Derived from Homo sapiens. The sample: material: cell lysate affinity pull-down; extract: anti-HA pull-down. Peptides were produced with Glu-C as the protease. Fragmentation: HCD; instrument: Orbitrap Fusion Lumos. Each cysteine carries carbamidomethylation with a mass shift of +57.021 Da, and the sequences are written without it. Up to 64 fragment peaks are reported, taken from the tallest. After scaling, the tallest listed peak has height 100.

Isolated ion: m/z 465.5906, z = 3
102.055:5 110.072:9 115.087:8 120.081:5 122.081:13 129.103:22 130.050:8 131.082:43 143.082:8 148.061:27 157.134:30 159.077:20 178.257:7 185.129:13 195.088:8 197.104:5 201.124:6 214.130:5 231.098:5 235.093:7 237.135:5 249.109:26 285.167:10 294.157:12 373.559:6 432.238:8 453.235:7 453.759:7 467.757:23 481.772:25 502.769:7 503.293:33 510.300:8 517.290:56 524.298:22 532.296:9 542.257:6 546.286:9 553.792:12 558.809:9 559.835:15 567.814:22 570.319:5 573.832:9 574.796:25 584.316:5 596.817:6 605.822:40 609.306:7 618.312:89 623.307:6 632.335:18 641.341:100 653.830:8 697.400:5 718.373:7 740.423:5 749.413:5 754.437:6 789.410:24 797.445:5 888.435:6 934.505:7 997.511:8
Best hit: LAGRPMKVGHVTE
Confidence: 0.99
Mods: none
Chemical formula: C60H103N19O17S
Monoisotopic mass: 1393.7500 Da
Precursor mass error: -0.0 ppm
Backbone bonds with an ion: 8 of 12
Protein: RNA-binding protein 39 (RBM39, Q14498)
Location: 316-328
Species: Homo sapiens
Neutral mass: 1393.750 Da
Peaks accounted for:
148.061: y(1)
249.109: y(2)
542.257: y(5)
997.511: y(9)
605.822: y(11)(2+)
641.341: y(12)(2+)
185.129: b(2)
754.437: b(7)
524.298: b(10)(2+)
573.832: b(11)(2+)
130.050: y(1)-18
231.098: y(2)-18
596.817: y(11)-18(2+)
632.335: y(12)-18(2+)
157.134: a(2)
285.167: internal AGR
294.157: internal VGH
102.055: imm(E)
110.072: imm(H)